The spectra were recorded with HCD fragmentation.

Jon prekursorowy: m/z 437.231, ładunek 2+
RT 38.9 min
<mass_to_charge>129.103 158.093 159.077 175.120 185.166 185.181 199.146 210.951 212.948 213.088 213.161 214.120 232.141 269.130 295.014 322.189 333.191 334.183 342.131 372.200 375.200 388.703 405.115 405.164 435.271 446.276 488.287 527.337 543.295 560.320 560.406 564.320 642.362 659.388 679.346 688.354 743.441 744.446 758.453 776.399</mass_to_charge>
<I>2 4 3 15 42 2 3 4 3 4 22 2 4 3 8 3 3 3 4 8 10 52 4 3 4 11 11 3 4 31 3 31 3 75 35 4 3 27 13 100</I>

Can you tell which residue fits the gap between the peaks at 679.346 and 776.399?
They sit 97.053 apart, and that matches proline (P) (residue mass 97.053).

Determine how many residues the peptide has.
Residue count: 7.

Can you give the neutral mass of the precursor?
The value is 872.447 Da, the product of (m/z − 1.00728) and 2.

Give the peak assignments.
158.093 = y1-NH3; 175.120 = y1; 213.088 = internal-PD; 322.189 = y2; 342.131 = internal-PDE; 388.703 = y6++; 435.271 = y3; 564.320 = y4; 679.346 = y5; 776.399 = y6

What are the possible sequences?
PPDEIFR, 99%
Probable second peptide in the scan: IVVNLTGR, charge 2, m/z 436.28; its peaks: 213.161 = b2; 232.141 = y2; 333.191 = y3; 446.276 = y4; 560.320 = y5; 659.388 = y6; 758.453 = y7